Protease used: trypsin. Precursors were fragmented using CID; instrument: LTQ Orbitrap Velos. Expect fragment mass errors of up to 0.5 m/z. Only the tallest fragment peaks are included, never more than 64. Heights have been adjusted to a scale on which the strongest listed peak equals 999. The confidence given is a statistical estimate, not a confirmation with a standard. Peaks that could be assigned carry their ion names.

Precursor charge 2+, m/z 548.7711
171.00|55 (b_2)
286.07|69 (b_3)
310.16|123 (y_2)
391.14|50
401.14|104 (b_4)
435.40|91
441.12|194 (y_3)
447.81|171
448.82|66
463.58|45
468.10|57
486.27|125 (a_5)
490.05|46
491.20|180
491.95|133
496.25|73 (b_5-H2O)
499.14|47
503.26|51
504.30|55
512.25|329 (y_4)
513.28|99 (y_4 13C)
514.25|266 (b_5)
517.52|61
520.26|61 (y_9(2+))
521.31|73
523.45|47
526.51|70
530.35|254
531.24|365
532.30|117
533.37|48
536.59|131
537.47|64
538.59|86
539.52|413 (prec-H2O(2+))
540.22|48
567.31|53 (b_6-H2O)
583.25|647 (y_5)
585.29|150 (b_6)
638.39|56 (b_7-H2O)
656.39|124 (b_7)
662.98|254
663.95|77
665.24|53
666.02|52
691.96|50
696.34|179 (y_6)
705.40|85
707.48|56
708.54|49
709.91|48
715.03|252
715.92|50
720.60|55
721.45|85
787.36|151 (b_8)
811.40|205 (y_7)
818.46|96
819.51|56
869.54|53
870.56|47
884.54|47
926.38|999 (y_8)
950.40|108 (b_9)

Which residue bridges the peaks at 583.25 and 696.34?
The peaks are 113.09 apart, matching leucine or isoleucine (L/I) with residue mass 113.08.

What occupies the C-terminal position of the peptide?
It is lysine (K).

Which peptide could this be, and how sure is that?
GIDDIAAMYK
Estimated confidence: 0.99